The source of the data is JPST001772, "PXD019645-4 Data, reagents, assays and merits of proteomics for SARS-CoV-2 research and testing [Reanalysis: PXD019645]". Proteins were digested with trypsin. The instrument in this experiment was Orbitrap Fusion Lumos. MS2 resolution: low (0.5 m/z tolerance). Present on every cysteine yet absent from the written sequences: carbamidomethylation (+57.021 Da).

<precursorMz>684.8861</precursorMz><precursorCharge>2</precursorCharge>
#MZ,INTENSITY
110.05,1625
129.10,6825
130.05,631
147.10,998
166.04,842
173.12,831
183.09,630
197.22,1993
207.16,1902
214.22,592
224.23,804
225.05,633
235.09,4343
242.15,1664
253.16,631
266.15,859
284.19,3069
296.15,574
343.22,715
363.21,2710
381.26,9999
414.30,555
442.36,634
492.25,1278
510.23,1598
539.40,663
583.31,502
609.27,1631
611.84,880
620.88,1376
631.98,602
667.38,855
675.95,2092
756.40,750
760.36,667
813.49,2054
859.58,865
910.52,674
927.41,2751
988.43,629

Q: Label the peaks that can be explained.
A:
| m/z | ion |
|---|---|
| 147.10 | y(1) +K |
| 284.19 | y(2) +H |
| 381.26 | y(3) +P |
| 510.23 | y(4) +E |
| 609.27 | y(5) +V |
| 756.40 | y(6) +F |
| 813.49 | y(7) +G |
| 927.41 | y(8) +N |
| 620.88 | y(11)^2+ +LTV |
| 242.15 | b(2) +KL |
| 343.22 | b(3) +T |
| 442.36 | b(4) +V |
| 760.36 | b(7) +NGF |
| 859.58 | b(8) +V |
| 988.43 | b(9) +E |
| 129.10 | y(1)-H2O |
| 266.15 | y(2)-H2O |
| 363.21 | y(3)-H2O |
| 492.25 | y(4)-H2O |
| 910.52 | y(8)-NH3 |
| 224.23 | b(2)-H2O |
| 539.40 | b(5)-NH3 |
| 214.22 | a(2) |
| 414.30 | a(4) |
| 611.84 | b(11)^2+ or y(11)-H2O^2+ |
| 675.95 | precursor-H2O^2+ |
| 110.05 | imm H |

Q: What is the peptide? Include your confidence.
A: KLTVNGFVEPHK [very high]

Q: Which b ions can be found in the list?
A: b2, b3, b4, b7, b8 and b9.

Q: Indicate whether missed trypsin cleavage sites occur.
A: Total missed: 1 (after K1).

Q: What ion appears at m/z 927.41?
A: m/z: 927.41 | Ion: y(8) | Description: the last 8 residues (NGFVEPHK), charge 1+

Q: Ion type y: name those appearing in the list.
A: y1, y2, y3, y4, y5, y6, y7, y8 and y11.